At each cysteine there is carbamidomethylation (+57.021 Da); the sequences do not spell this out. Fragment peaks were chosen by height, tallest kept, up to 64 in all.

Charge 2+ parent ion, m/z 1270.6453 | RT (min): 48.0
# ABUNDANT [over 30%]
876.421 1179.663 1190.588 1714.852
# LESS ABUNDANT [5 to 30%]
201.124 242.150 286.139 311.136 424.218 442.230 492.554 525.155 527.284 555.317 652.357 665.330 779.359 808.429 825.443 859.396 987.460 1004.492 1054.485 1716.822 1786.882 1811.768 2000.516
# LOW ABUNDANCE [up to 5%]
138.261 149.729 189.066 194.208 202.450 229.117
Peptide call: GVLGDLQAAPEAQVSVQPNFQQDK via the M+1 peak, probability 90%
Elemental formula: C110H175N31O38; Bonds covered: 8 of 23; Protein match: Prostaglandin-H2 D-isomerase (PTGDS, P41222); Residues: 15-38; Protein's organism: Homo sapiens; Neutral mass: 2539.276 Da (M+1 peak); Order not shown by the fragments: G1-D5, Q7-A9, P10-V14, S15-V16, F20-K24
Annotation: {"internal-LQ": 242.150, "internal-LGD": 286.139, "b5-H2O": 424.218, "b5": 442.230, "b6": 555.317, "y5": 665.330, "y6": 779.359, "b9-NH3": 808.429, "b9": 825.443, "y7-NH3": 859.396, "y7": 876.421, "y8-NH3": 987.460, "y8": 1004.492, "y10": 1190.588, "y15": 1714.852}

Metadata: Sample origin: Homo sapiens. The spectra were recorded with HCD fragmentation.